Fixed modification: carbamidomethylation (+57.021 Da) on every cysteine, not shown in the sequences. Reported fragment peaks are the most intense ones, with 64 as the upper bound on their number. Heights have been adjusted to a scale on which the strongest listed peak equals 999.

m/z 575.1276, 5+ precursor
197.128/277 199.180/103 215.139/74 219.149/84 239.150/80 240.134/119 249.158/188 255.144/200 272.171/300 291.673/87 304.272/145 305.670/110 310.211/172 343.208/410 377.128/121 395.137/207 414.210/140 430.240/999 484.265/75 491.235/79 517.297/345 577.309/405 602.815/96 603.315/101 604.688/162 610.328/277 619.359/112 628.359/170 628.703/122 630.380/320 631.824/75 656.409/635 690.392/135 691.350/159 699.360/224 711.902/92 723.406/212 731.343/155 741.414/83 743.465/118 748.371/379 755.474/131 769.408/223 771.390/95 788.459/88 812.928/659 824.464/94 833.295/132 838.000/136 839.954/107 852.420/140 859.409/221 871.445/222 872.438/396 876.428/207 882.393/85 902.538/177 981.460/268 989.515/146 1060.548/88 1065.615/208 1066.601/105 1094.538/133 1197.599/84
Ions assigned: 272.171 is y2 +PR; 343.208 is y3 +A; 430.240 is y4 +S; 577.309 is y5 +F; 691.350 is y6 +N; 748.371 is y7 +G; 876.428 is y8 +Q; 989.515 is y9 +L; 1060.548 is y10 +A; 1197.599 is y11 +H; 839.954 is y16++; 197.128 is b2 +PV; 310.211 is b3 +L; 610.328 is b5 +YH; 305.670 is b5++; 824.464 is b7 +LT; 1065.615 is b9 +LQ; 788.459 is b14++; 838.000 is b15++ +V; 604.688 is b16+++ +H; 628.359 is b17+++ +A; 255.144 is y2-NH3; 731.343 is y7-NH3; 859.409 is y8-NH3; 215.139 is LT internal; 414.210 is LYH internal; 619.359 is PTAIVH internal
Potential peptides:
1. PVLYHLTLQKPTAIVHALQGNFSAPR	0.99
Molecular formula: C133H211N37O34 | Backbone bonds with an ion: 17 of 25 | Protein's organism: Toxoplasma gondii | Neutral mass: 2870.602 Da

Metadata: Organism of origin: Toxoplasma gondii GT1. The study characterises Daughter Cell Scaffold proteins (DCS1, DCS2, PP2A-B2/DCS3) needed for cytokinetic abscission in Toxoplasma gondii tachyzoites. HA-tagged auxin-degradable strains and the parental Tir1 strain were used in anti-HA co-immunoprecipitations, with input and bound fractions analysed by mass spectrometry to find interacting partners. The sample was digested using trypsin. Measured on Q Exactive.